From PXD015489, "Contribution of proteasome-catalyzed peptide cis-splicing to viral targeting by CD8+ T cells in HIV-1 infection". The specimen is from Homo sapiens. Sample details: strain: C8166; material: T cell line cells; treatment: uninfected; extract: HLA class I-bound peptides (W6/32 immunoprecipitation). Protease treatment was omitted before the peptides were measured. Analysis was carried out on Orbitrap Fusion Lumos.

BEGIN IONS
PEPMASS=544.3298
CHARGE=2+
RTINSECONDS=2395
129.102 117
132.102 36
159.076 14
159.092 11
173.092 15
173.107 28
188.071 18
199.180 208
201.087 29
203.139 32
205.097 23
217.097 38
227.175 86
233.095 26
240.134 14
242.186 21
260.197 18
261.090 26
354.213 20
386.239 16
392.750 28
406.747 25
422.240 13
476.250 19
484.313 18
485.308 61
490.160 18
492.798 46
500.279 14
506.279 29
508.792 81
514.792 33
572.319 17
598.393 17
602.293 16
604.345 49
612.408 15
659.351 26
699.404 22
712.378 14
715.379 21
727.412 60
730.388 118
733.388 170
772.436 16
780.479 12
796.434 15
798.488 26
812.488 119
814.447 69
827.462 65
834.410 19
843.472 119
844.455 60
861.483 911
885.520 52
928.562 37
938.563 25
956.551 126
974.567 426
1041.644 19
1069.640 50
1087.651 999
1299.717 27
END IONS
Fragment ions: 132.102 -> y1+ +L, 203.139 -> y2+ +A, 476.250 -> y4+ +WS, 604.345 -> y5+ +K, 733.388 -> y6+ +E, 861.483 -> y7+ +K, 974.567 -> y8+ +L, 227.175 -> b2+ +IL, 484.313 -> b4+ +KE, 612.408 -> b5+ +K, 798.488 -> b6+ +W, 885.520 -> b7+ +S, 956.551 -> b8+ +A, 715.379 -> y6-H2O+, 843.472 -> y7-H2O+, 844.455 -> y7-NH3+, 422.240 -> y7-H2O++, 780.479 -> b6-H2O+, 199.180 -> a2+, 928.562 -> a8+, 1087.651 -> precursor+, 159.076 -> int. SA, 242.186 -> int. LK, 386.239 -> int. KEK, 572.319 -> int. KEKW, 159.092 -> W immonium
Candidate: ILKEKWSAL
Certainty: 0.99
PTMs: none
Formula: C52H86N12O13
Error: +1.2 ppm
Matched intensity: 71%
Bond coverage: 8 of 8
From protein: Ubiquitin-conjugating enzyme E2 C (UBE2C, O00762)
Residues: 117-125
Likely also present: MENDLPQKI (2+, m/z 544.28): 260.197 -> y2+, 261.090 -> b2+, 485.308 -> y4+, 490.160 -> b4+, 598.393 -> y5+, 827.462 -> y7+